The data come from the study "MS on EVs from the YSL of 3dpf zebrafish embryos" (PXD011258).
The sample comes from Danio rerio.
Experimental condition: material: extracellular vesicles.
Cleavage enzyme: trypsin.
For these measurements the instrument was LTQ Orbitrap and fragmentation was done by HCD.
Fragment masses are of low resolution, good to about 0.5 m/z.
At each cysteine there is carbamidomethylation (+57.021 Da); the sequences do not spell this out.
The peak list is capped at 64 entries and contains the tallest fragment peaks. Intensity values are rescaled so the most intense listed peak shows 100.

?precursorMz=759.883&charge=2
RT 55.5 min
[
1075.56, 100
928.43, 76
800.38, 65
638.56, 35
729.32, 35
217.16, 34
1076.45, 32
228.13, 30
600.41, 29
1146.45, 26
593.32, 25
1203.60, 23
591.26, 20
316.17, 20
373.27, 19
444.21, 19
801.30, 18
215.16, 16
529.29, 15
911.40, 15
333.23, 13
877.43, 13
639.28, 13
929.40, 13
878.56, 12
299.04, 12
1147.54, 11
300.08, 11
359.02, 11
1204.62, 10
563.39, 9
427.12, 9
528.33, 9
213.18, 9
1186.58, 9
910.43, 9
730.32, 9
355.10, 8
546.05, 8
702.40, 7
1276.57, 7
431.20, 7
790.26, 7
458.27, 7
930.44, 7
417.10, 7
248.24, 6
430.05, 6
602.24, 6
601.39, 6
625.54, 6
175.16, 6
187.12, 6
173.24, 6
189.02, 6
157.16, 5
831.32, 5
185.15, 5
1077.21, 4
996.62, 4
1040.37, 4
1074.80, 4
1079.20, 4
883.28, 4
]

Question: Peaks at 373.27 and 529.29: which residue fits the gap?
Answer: With a residue mass of 156.10, arginine (R) matches the gap of 156.02.

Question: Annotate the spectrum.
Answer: {"y4": 373.27, "y5 +R": 529.29, "y6 +A": 600.41, "y7 +E": 729.32, "y8 +A": 800.38, "y9 +Q": 928.43, "y10 +F": 1075.56, "y11 +Q": 1203.60, "y11²⁺": 602.24, "b2 +TD": 217.16, "b3 +V": 316.17, "b4 +Q": 444.21, "b5 +F": 591.26, "b7 +QA": 790.26, "b10 +EAR": 1146.45, "y4-H2O": 355.10, "y9-H2O": 910.43, "y9-NH3": 911.40, "y11-NH3": 1186.58, "y11-H2O²⁺": 593.32, "b4-NH3": 427.12, "b6-NH3": 702.40, "y6 isotope": 601.39, "y7 isotope": 730.32, "y8 isotope": 801.30, "y9 isotope": 929.40, "y10 isotope": 1076.45, "b10 isotope": 1147.54, "y11 isotope": 1204.62}

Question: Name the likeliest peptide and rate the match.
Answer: TDVQFQAEARPSVA
Assignment confidence: 0.99

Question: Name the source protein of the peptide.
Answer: Vitellogenin 6 precursor (vtg6, A0A8M1NG90), residues 850 to 863 (shared; other genes: 5).

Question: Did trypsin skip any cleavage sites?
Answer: It has none.

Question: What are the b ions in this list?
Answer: b2, b3, b4, b5, b7 and b10.